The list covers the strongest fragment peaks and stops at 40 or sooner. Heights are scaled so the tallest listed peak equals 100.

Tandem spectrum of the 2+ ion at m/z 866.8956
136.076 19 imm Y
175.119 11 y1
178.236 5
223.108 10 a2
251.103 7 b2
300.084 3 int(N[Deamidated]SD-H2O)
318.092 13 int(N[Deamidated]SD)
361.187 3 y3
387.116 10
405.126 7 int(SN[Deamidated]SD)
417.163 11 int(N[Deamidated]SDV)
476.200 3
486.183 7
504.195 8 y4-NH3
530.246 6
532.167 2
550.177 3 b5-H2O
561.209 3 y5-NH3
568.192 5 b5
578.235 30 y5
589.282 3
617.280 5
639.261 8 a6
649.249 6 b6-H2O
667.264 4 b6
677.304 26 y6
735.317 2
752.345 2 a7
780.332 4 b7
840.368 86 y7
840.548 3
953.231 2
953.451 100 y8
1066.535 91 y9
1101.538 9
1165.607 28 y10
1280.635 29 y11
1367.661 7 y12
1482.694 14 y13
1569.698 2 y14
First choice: YSN[Deamidated]SDVIIYVGC[Carbamidomethyl]GER [0.99]
PTMs: deamidation on N3 and carbamidomethylation on C12; Chemical formula: C74H113N19O27S; Intensity explained: 90%; Backbone bonds with an ion: 12 of 14; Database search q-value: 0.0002; Order not shown by the fragments: G11-C12, G13-E14

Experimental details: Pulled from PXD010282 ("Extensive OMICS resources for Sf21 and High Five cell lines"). Organisms in this study: Spodoptera frugiperda and Trichoplusia ni. Conditions of this sample: strain: High Five; material: cells; extract: tryptic peptides, high pH reversed-phase prefractionated; method: MaxQuant Andromeda peak list, HCD FTMS. Digestion: trypsin. Note that fragments of known charge are reported as if singly charged.